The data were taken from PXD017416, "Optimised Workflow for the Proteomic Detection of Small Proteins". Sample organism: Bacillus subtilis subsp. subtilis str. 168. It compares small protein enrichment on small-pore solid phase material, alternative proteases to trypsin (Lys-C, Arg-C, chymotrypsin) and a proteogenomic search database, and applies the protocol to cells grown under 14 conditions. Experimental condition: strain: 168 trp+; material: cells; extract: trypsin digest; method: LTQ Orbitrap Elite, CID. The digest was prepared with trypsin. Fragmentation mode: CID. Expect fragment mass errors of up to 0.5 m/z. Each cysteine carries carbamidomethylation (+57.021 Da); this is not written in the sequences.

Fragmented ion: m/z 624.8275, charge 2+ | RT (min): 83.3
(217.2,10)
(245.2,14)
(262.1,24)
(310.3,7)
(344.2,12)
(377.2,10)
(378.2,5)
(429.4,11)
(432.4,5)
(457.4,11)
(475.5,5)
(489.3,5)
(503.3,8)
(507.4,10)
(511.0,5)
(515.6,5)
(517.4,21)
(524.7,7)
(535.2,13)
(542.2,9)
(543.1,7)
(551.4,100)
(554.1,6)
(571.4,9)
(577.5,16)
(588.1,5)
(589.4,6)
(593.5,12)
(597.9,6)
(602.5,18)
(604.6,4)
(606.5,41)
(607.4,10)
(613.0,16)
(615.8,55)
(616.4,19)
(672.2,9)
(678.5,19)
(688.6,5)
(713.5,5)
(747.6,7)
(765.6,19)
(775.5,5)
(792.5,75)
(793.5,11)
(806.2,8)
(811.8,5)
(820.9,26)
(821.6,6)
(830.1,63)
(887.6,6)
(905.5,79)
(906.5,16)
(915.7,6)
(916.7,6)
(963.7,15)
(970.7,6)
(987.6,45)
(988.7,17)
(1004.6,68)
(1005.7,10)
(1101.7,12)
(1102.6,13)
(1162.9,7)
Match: FPVLNTSIDDK
Confidence in the match: firm, 99%
Elemental formula: C56H89N13O19; Calculated monoisotopic mass: 1247.6398 Da; Error: +0.5 ppm; Intensity explained: 60%; Cleavages seen: 9 of 10; Taxon: Bacillus subtilis; Precursor neutral mass: 1247.640 Da; Order not fixed by the main ion series: S7-I8
Ion assignments: 551.4 y10++, 905.5 y8, 792.5 y7, 1004.6 y9, 615.8 p-H2O++, 987.6 b9, 262.1 y2, 678.5 y6, 988.7 b9 13C, 906.5 y8 13C, 577.5 y5, 245.2 b2, 1102.6 b10, 1101.7 y10, 344.2 b3, 457.4 b4, 793.5 y7 13C, 429.4 a4, 217.2 a2, 377.2 y3, 1005.7 y9 13C, 571.4 b5, 970.7 b9-NH3, 887.6 y8-H2O, 775.5 y7-NH3